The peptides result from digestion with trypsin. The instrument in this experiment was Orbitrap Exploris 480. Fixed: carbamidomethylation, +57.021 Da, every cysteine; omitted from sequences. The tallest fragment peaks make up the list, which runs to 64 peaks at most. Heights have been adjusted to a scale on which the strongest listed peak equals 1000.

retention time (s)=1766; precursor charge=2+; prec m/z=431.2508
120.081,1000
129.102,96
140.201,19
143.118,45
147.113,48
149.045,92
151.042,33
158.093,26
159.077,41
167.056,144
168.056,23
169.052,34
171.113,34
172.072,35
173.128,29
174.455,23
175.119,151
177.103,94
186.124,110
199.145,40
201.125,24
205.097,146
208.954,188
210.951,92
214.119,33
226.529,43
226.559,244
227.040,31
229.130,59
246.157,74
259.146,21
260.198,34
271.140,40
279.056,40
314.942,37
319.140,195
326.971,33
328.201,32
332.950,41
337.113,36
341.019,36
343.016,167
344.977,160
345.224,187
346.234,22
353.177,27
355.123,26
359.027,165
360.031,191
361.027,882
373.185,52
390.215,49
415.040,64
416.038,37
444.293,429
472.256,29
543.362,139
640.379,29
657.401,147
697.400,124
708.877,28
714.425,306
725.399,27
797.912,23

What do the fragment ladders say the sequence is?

For the precursor at m/z 431.2508 in charge state 2+, the neutral mass is 860.487 Da.

Series: y; read from: C-terminus; start: water plus a proton (19.018):
y1 175.119: +156.101 = R
y2 246.157: +71.038 = A
y3 345.224: +99.067 = V
y4 444.293: +99.069 = V
y5 543.362: +99.069 = V
y6 657.401: +114.039 = N
y7 714.425: +57.024 = G
Last y -> MH+ (whole peptide): 147.07 = F

Take a proton (1.007) as the start and read the b series from the N-terminus:
b2 205.097: +204.090 = possibly F + G
b3 319.140: +114.043 = N

Match = FGNVVVAR, mass (calc.) = 860.487 Da.

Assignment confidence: near certain
Annotation: 120.081 imm(F) | 143.118 internal VA-CO | 158.093 y1-NH3 | 171.113 internal VA | 172.072 internal GN | 175.119 y1 | 177.103 a2 | 186.124 internal NV-CO | 199.145 internal VV | 205.097 b2 | 214.119 internal NV | 229.130 y2-NH3 | 246.157 y2 | 271.140 internal GNV | 319.140 b3 | 328.201 y3-NH3 | 345.224 y3 | 444.293 y4 | 543.362 y5 | 640.379 y6-NH3 | 657.401 y6 | 697.400 y7-NH3 | 714.425 y7